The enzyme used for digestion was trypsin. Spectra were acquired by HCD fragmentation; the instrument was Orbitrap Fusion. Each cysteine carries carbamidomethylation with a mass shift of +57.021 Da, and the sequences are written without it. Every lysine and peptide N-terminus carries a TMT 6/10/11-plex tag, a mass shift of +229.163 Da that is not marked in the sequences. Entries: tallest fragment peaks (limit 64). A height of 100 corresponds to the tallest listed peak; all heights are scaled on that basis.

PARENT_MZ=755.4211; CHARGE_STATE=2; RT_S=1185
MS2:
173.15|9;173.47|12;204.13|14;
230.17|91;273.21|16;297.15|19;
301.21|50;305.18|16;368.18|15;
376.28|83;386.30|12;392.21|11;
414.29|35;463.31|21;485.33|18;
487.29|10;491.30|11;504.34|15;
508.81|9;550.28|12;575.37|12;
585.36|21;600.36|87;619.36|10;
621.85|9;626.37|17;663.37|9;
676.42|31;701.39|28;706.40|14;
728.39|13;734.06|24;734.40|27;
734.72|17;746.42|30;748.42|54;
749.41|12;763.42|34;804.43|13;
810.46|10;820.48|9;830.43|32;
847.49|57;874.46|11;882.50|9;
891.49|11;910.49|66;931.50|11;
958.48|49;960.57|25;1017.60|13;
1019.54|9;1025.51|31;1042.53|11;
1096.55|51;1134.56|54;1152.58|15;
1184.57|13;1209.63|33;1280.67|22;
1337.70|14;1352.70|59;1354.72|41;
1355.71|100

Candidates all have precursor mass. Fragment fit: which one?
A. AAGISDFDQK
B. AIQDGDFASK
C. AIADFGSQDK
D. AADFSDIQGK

Answer: C, AIADFGSQDK. Tally of matched b and y ions: 7 for A, 7 for B, 16 for C and 4 for D.

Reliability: near certain
Assigned peaks: y1 (376.28), y2 (491.30), y3 (619.36), y4 (706.40), y5 (763.42), y6 (910.49), y7 (1025.51), y8 (1096.55), y9 (1209.63), b1 (301.21), b2 (414.29), b3 (485.33), b4 (600.36), b7 (891.49), b8 (1019.54), b9 (1134.56), a1 (273.21), a2 (386.30), parent-H2O²⁺ (746.42), cleaved tag (230.17)